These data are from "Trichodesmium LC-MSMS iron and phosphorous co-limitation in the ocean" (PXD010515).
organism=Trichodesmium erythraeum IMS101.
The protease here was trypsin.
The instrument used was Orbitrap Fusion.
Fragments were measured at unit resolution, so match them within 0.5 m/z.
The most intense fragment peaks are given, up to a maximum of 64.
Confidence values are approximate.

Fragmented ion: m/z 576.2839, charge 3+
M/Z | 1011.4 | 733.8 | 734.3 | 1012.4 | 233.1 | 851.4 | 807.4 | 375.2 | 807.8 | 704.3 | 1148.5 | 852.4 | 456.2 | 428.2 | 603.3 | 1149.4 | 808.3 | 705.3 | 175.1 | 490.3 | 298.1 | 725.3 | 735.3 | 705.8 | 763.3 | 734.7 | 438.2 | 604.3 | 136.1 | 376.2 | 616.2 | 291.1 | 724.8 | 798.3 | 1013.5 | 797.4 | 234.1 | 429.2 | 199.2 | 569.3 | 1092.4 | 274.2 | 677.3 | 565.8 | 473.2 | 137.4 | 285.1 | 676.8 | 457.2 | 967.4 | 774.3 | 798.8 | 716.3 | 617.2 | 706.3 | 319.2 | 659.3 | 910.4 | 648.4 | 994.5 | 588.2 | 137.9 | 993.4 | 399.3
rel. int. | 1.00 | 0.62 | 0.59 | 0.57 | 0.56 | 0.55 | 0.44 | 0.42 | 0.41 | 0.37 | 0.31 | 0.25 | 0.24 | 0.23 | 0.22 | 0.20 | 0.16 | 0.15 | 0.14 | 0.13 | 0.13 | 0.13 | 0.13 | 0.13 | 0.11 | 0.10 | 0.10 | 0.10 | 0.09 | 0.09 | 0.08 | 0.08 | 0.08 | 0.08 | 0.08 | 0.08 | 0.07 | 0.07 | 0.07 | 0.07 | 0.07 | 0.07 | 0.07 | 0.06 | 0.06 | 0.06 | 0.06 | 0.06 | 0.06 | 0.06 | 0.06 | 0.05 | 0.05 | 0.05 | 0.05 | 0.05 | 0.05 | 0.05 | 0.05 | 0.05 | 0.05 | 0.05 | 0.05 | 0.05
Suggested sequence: IFGGGFHC[Carbamidomethyl]FTLDTVR - 0.99
PTMs: carbamidomethylation on C8
Formula: C79H115N21O21S
Theoretical neutral mass: 1725.8297 Da
Matched intensity: 60%
Neutral mass: 1725.830 Da
Order not fixed by the main ion series: D12-T13
Peak labels: 175.1 [y1], 233.1 [a2], 274.2 [y2], 375.2 [y3 or b4], 473.2 [y4-NH3], 490.3 [y4], 565.8 [y9-H2O++], 603.3 [y5], 604.3 [y5 isotope], 648.4 [y10++], 704.3 [y6], 705.8 [y12++], 716.3 [b7], 724.8 [y13-H2O++], 733.8 [y13++], 798.3 [y14-H2O++], 807.4 [y14++], 851.4 [y7], 852.4 [y7 isotope], 994.5 [y8-NH3], 1011.4 [y8], 1012.4 [y8 isotope], 1148.5 [y9], 1149.4 [y9 isotope]